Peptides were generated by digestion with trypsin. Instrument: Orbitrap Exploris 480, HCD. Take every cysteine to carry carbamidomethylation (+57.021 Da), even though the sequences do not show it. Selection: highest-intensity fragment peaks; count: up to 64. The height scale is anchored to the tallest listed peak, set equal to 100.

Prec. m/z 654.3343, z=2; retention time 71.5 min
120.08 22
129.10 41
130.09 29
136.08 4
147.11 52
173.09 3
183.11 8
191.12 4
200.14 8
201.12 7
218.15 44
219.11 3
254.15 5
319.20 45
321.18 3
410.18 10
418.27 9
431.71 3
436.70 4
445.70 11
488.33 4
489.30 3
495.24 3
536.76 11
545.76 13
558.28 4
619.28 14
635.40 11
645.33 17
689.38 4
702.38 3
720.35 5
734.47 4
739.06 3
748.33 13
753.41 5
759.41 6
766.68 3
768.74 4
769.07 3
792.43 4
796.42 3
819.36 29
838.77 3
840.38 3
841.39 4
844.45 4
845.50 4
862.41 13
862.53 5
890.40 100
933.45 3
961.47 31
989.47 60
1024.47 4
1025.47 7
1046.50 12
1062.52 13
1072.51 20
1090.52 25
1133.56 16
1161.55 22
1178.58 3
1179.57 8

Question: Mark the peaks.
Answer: 147.11 -> y1 | 218.15 -> y2 | 319.20 -> y3 | 418.27 -> y4 | 489.30 -> y5 | 689.38 -> y7 | 933.45 -> y9 | 219.11 -> b2 | 619.28 -> b5 | 748.33 -> b6 | 819.36 -> b7 | 410.18 -> b7²⁺ | 890.40 -> b8 | 445.70 -> b8²⁺ | 989.47 -> b9 | 495.24 -> b9²⁺ | 1090.52 -> b10 | 545.76 -> b10²⁺ | 1161.55 -> b11 | 129.10 -> y1-H2O | 130.09 -> y1-NH3 | 200.14 -> y2-H2O | 201.12 -> y2-NH3 | 436.70 -> b8-H2O²⁺ | 1072.51 -> b10-H2O | 536.76 -> b10-H2O²⁺ | 191.12 -> a2 | 862.41 -> a8 | 961.47 -> a9 | 1062.52 -> a10 | 1133.56 -> a11 | 645.33 -> parent-H2O²⁺ | 173.09 -> int. TA | 120.08 -> immonium F

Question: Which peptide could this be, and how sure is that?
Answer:
1. FAREDEAAVTAK, probability 0.99

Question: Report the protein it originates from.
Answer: Ribosomal protein L19 (LOC113496638, A0A7E5VTX2), residues 188 to 199.

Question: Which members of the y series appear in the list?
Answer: y1, y2, y3, y4, y5, y7 and y9.